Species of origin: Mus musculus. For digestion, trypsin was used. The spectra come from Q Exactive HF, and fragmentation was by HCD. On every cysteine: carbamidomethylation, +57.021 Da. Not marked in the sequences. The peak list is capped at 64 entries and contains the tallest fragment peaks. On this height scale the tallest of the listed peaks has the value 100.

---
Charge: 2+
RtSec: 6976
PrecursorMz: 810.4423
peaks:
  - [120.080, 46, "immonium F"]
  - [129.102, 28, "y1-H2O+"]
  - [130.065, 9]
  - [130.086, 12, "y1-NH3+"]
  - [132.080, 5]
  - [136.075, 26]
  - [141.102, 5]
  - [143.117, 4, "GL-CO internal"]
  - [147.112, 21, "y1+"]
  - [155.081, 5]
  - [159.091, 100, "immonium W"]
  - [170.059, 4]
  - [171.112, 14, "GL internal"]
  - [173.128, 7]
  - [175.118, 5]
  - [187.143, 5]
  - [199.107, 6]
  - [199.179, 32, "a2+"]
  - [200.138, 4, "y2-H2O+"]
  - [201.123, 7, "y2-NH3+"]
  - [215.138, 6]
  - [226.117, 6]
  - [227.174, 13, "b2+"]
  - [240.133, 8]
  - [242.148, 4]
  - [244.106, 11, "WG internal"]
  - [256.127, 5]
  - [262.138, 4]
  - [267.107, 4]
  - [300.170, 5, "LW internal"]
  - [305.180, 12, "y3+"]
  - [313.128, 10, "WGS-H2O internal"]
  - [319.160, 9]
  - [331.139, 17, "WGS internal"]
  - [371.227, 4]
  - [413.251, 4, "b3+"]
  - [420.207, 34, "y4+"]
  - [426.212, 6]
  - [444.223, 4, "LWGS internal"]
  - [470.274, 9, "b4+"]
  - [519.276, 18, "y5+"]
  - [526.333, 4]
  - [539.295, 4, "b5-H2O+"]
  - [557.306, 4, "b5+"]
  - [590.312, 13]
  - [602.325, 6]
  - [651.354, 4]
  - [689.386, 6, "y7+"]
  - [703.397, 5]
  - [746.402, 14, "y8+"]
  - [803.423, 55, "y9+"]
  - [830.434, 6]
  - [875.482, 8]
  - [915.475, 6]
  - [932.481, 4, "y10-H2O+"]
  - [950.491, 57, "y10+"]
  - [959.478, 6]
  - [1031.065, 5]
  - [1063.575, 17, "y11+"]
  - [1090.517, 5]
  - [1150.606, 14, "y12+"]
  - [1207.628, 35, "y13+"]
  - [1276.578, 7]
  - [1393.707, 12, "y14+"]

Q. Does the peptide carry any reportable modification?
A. None.

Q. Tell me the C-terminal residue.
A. It is lysine (K).

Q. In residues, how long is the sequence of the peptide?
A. Length: 16 residues.

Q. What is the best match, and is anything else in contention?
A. LLWGSLFGGGLVDSAK
Probability: 99%
Apparently also in the isolation window: KLETDISQIQGEMEDIVQEAR, charge 3, m/z 811.40; its peaks: 175.118 is y1+, 371.227 is b3+, 602.325 is y5+, 830.434 is y7+, 915.475 is b8+, 959.478 is y8+, 1090.517 is y9+, 1276.578 is y11+